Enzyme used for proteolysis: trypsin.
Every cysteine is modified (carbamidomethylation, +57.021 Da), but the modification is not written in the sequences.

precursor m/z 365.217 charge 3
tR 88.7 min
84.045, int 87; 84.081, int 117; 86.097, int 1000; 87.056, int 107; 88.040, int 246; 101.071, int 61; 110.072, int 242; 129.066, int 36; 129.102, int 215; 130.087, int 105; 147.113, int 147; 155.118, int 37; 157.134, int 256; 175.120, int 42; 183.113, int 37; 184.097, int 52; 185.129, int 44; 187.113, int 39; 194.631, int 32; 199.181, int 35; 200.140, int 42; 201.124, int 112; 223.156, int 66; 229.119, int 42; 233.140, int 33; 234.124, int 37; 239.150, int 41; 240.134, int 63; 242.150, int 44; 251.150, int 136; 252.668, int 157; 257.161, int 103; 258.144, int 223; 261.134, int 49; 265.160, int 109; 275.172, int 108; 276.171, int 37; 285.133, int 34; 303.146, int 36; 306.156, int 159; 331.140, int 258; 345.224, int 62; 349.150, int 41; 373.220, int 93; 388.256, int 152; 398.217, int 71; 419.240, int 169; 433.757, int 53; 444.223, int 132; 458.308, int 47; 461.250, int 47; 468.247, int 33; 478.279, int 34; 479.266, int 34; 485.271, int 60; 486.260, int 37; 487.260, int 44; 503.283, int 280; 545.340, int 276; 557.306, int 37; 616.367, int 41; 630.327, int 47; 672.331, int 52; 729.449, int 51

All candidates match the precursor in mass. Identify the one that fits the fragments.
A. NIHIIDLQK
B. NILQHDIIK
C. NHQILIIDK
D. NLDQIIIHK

A
Ion matches (b and y): 9 for A, 2 for B, 1 for C and 2 for D.

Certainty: 0.99
Peak identities: 84.045 Imm-Q-NH3, 84.081 Imm-K-NH3, 86.097 Imm-L/I, 87.056 a1, 88.040 Imm-D, 101.071 Imm-Q, 110.072 Imm-H, 129.102 y1-H2O, 130.087 y1-NH3, 147.113 y1, 194.631 y3(2+), 200.140 a2, 201.124 internal ID-CO, 223.156 internal IH-CO, 229.119 internal ID, 242.150 internal LQ, 251.150 internal IH, 257.161 y2-H2O, 258.144 y2-NH3, 275.172 y2, 388.256 y3, 433.757 y7(2+), 461.250 b4-NH3, 478.279 b4, 485.271 y4-H2O, 486.260 y4-NH3, 503.283 y4, 616.367 y5, 729.449 y6